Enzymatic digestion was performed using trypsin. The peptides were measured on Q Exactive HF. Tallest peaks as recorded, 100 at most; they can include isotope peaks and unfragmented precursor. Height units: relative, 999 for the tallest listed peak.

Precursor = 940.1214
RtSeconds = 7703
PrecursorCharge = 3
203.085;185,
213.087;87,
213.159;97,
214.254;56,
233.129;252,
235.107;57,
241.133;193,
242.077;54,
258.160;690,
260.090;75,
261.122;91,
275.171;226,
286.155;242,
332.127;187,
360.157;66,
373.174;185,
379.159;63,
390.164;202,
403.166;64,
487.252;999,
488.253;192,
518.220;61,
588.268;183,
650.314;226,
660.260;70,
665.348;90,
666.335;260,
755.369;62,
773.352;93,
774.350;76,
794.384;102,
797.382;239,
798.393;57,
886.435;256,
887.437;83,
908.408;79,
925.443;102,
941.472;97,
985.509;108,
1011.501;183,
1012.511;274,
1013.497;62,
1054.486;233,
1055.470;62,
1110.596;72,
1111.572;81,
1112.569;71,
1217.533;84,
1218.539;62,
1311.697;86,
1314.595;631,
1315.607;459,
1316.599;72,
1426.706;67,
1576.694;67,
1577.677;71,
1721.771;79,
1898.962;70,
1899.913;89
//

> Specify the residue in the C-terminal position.
Residue: lysine (K).

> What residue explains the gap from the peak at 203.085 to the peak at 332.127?
Gap 129.042: glutamate (E), residue mass 129.043.

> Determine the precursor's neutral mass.
Neutral mass = 3 × (m/z − 1.00728) = 2817.342 Da.

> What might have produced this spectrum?
AMEAADALLVLGSDFPYEQFYPDGAK
Conf.: strong, 90%

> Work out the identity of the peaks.
ion	m/z
y5	487.252
y11	1314.595
y11 isotope	1315.607
b9	886.435
int. PY-28	233.129
y7	797.382
y9	1054.486
y3	275.171
y6	650.314
int. PYE	390.164
y5 isotope	488.253
b3	332.127
y4-17	373.174
b2	203.085
b10	985.509
y8	925.443
int. LV	213.159
b8	773.352
int. PY	261.122
int. PD	213.087
y10	1217.533
b9 isotope	887.437
y8-17	908.408
b8 isotope	774.350
int. GSD	260.090
y11 2nd isotope	1316.599
b7	660.260
y13	1576.694
int. DFP	360.157
b4	403.166
y10 isotope	1218.539
y7 isotope	798.393
int. GSD-18	242.077

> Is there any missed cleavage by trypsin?
No, none.